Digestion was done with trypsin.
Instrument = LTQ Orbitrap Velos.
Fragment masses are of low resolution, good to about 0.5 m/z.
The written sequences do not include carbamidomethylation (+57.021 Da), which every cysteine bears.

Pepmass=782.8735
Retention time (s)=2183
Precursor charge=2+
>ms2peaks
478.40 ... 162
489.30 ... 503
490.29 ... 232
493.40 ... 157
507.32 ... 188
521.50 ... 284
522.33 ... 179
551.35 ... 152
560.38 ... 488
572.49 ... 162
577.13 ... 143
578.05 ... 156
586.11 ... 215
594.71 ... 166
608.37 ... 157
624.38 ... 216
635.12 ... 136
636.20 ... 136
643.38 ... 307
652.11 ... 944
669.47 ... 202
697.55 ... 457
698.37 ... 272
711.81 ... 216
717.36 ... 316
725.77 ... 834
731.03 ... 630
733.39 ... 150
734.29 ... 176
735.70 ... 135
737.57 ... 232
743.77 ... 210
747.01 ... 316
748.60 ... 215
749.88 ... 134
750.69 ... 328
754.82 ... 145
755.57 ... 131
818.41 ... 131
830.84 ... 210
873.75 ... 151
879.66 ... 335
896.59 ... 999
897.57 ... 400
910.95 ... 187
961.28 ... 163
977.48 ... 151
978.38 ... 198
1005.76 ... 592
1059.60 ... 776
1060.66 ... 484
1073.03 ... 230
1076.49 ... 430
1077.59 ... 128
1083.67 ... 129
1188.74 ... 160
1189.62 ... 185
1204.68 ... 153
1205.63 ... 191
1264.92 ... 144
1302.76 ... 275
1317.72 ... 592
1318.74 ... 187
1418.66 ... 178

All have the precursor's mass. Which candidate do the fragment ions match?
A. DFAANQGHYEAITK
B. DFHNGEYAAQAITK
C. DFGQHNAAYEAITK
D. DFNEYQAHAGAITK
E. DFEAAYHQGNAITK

Option: D; peptide: DFNEYQAHAGAITK.

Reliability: firm, 99%
Peak identities: {"489.30": "y5", "560.38": "y6", "697.55": "y7", "896.59": "y9", "1059.60": "y10", "1188.74": "y11", "1302.76": "y12", "652.11": "y12++", "725.77": "y13++", "669.47": "b5", "1076.49": "b9", "1204.68": "b11", "1317.72": "b12", "1418.66": "b13", "478.40": "a4", "698.37": "y7 isotope", "897.57": "y9 isotope", "1060.66": "y10 isotope", "1077.59": "b9 isotope", "1318.74": "b12 isotope"}